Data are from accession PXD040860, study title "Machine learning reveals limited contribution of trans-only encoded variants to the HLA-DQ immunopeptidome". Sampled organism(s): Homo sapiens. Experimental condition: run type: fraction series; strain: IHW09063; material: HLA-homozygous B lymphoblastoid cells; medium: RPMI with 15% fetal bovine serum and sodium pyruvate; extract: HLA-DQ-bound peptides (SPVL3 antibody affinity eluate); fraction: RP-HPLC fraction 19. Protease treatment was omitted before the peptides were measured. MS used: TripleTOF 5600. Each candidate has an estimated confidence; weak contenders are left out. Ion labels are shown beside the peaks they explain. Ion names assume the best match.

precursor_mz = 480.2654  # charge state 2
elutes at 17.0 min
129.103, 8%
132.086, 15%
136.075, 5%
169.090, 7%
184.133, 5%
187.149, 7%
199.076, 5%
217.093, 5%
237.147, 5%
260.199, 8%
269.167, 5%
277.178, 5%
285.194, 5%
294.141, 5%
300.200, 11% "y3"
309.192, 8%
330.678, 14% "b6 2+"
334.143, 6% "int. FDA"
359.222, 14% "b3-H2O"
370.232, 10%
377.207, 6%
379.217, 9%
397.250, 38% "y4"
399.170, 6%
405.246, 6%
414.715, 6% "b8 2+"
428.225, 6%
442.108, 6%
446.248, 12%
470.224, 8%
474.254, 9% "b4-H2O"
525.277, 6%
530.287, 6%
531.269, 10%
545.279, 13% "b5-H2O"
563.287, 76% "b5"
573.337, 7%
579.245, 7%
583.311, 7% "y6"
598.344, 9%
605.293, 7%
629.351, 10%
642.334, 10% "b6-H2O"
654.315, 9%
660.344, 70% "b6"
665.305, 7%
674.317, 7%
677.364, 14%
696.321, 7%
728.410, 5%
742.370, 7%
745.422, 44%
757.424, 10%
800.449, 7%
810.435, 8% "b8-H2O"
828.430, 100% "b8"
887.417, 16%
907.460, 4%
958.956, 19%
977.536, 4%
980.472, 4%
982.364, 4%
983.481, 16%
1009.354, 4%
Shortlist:
* KTFDAPPAL: 95%
Formula: C45H70N10O13; Monoisotopic mass: 958.5124 Da; Explained intensity: 48%; Backbone bonds with an ion: 4 of 8; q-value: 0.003; Source protein: Securin (PTTG1, O95997); Location: 48-56; Organism: Homo sapiens; Measured neutral mass: 958.516 Da; Order taken from the database: K1-F3, D4-A5, P7-A8